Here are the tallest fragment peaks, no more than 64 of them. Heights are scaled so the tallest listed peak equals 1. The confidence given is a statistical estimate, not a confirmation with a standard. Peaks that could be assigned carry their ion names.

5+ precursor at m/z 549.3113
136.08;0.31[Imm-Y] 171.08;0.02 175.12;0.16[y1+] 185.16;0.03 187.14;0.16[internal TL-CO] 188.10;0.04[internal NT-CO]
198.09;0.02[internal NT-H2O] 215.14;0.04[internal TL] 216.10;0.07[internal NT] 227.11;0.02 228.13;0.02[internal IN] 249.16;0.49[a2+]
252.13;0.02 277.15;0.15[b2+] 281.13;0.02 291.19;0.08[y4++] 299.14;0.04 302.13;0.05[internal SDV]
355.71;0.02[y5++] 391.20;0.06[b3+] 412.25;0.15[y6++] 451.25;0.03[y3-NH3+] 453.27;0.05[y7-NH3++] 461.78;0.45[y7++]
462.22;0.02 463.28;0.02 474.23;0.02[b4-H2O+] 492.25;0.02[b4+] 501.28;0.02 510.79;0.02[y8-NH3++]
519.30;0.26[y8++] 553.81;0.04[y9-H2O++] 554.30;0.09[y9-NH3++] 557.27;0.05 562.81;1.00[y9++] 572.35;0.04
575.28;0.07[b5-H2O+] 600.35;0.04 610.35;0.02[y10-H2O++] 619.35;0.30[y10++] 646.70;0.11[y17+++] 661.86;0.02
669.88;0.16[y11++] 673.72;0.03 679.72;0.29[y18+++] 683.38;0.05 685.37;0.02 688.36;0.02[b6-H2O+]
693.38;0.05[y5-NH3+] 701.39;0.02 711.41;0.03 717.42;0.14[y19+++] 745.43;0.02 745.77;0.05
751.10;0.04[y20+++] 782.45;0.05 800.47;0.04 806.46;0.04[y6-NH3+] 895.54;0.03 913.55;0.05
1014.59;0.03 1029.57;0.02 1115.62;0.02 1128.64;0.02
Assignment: YINTTLVSRIGSVTISDVLEIHRR - almost certain, 99%
Theoretical neutral mass: 2741.5188 Da
Intensity explained: 86%
Protein match: Protein adenylyltransferase FICD (FICD, Q9BVA6)
Species: Homo sapiens

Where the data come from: Sample origin: Homo sapiens. The protein sample was treated with trypsin for digestion. Precursor fragmentation: HCD.